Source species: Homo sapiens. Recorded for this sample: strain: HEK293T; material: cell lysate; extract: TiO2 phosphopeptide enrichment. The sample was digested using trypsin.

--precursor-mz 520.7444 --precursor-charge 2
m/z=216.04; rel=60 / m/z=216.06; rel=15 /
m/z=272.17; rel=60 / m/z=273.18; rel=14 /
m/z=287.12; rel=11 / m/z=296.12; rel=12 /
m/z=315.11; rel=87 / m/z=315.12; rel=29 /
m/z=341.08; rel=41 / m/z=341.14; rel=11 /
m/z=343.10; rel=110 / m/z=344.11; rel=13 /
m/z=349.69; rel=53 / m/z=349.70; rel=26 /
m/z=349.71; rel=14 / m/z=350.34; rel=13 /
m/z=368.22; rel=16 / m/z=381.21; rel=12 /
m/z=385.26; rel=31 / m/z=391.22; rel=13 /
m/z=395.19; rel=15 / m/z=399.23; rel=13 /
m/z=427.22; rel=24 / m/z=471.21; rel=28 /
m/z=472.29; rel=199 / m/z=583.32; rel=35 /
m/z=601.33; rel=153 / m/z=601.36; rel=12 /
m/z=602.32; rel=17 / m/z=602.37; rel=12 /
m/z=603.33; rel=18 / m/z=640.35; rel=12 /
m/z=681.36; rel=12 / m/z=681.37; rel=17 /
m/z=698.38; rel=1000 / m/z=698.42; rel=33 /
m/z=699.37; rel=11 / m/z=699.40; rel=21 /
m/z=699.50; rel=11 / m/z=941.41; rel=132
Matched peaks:
- y2, 272.17
- y3, 385.26
- y4, 472.29
- y5, 601.33
- y6, 698.38
- y6²⁺, 349.69
- y7, 941.41
- y7²⁺, 471.21
- b2, 343.10
- y3-NH3, 368.22
- y5-H2O, 583.32
- y6-NH3, 681.36
- a2, 315.11
- int. PESI, 427.22
- imm(Y(ph)), 216.04
Best hit: VY[Phospho]PESIPR [confident, 99%]
Molecular formula: C44H70N11O16P
Backbone bonds with an ion: 6 of 7
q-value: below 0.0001
Taxon: Homo sapiens
Order not fixed by the main ion series: P7-R8